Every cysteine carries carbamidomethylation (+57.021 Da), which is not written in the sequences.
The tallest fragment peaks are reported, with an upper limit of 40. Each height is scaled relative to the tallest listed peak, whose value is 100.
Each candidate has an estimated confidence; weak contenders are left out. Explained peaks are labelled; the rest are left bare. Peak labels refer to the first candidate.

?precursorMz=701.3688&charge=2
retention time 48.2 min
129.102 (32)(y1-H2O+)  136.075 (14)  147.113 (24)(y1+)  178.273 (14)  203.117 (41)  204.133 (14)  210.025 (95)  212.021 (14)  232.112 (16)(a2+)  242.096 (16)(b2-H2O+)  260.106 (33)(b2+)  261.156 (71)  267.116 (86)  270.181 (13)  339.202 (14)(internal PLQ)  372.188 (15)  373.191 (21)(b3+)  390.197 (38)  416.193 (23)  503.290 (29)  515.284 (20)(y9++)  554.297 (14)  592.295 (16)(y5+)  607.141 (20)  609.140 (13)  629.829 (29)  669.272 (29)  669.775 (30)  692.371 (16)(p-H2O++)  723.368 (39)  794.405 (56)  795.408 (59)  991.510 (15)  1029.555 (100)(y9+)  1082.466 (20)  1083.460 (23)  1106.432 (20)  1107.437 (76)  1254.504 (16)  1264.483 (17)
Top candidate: QMIPLQVSTQEK
Est. probability: 0.90
Modifications: none; Chemical formula: C60H104N16O20S; Calculated mass: 1400.7334 Da; Bond coverage: 4 of 11; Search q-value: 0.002; Protein: Solute carrier family 22 member 6 (Slc22a6, Q8VC69); Species: Mus musculus; Order not shown by the fragments: Q1-M2, P4-V7, S8-E11

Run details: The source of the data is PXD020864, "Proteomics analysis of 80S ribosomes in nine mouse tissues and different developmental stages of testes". The sample analysed here came from Mus musculus. Conditions of this sample: material: kidney; time: adult; extract: 80S ribosome (monosome) proteins. Protease used: trypsin. The mass spectrometer used was Orbitrap Fusion Lumos, with HCD as the fragmentation method.